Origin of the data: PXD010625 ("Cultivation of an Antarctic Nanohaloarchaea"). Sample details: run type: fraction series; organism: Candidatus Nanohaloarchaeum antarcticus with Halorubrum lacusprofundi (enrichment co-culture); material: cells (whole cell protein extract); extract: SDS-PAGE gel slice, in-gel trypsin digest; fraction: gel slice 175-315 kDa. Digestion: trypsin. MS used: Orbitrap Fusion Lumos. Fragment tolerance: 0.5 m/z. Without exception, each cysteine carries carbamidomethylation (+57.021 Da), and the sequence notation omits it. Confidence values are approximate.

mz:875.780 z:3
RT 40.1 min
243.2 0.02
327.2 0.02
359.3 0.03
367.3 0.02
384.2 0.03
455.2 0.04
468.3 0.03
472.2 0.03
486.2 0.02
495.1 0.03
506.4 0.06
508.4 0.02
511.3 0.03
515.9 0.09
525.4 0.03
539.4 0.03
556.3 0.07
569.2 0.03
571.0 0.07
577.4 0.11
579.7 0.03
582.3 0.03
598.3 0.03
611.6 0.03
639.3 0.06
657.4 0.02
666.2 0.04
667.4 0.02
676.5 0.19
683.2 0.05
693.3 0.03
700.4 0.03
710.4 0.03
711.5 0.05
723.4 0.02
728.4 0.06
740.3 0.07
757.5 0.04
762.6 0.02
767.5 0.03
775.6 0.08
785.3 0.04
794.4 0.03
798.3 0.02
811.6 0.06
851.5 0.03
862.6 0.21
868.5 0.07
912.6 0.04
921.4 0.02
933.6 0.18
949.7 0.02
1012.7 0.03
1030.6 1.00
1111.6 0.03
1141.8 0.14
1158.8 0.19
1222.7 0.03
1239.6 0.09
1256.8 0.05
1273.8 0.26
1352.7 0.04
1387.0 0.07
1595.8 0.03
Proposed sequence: IEGANATAGPNDQLDQPASVVAFLAR, very strong, 99%
Elemental formula: C113H181N33O39
Calculated monoisotopic mass: 2624.3194 Da
Order not shown by the fragments: I1-E2, G3-A6, P10-D12, L24-R26
Matched peaks: 243.2 -> b2, 359.3 -> y3, 468.3 -> b5-NH3, 506.4 -> y4, 515.9 -> y10(2+), 539.4 -> b6-NH3, 556.3 -> b6, 577.4 -> y5, 639.3 -> b7-H2O, 657.4 -> b7, 676.5 -> y6, 700.4 -> a8, 710.4 -> b8-H2O, 728.4 -> b8, 767.5 -> b9-H2O, 775.6 -> y7, 785.3 -> b9, 862.6 -> y8, 933.6 -> y9, 949.7 -> y18(2+), 1012.7 -> y10-H2O, 1030.6 -> y10, 1111.6 -> b12, 1141.8 -> y11-NH3, 1158.8 -> y11, 1239.6 -> b13, 1273.8 -> y12, 1352.7 -> b14, 1595.8 -> b16